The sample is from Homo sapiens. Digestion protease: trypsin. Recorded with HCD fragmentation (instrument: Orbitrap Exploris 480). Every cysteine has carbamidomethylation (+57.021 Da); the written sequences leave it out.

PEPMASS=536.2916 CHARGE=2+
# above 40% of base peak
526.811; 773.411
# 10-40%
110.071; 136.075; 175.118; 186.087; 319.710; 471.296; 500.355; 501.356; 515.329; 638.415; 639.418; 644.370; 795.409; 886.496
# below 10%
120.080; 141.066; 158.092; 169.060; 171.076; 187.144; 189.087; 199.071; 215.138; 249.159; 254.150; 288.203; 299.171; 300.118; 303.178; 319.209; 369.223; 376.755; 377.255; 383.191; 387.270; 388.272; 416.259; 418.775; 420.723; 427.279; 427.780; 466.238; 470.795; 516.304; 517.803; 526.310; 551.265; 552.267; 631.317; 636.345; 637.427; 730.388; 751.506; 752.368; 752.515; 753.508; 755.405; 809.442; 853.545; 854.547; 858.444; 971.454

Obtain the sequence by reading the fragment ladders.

Precursor: m/z 536.2916; charge: 2+; neutral mass: 1070.569 Da.

The y-ion series, read from the C-terminus, with a start of 19.018 (water plus a proton):
y1 175.118: +156.100 = R
y2 303.178: +128.060 = Q
y3 416.259: +113.081 = L/I
y4 515.329: +99.070 = V
y5 644.370: +129.041 = E
y6 773.411: +129.041 = E
y7 886.496: +113.085 = L/I
MH+ - last y ion: 185.08 = a gap that could be A + N, or G + Q

Here is the b series, read from the N-terminus and starting from a proton (1.007):
b2 186.087: +185.080 = a gap that could be A + N, or G + Q
b3 299.171: +113.084 = L/I

These singly charged ions give only part of the sequence: <gap 185.080>LEEVLQR. I and L are not distinguished.

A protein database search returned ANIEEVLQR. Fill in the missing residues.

AN accounts for the 185.080 gap (calc. 185.080).
The peptide's calculated mass is 1070.572 Da.

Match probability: 99%
Peak labels:
y6: 773.411
y5: 644.370
b2: 186.087
y7: 886.496
y1: 175.118
y4: 515.329
y3: 416.259
b2-NH3: 169.060
b3: 299.171
a2: 158.092
y6-H2O: 755.405
y2: 303.178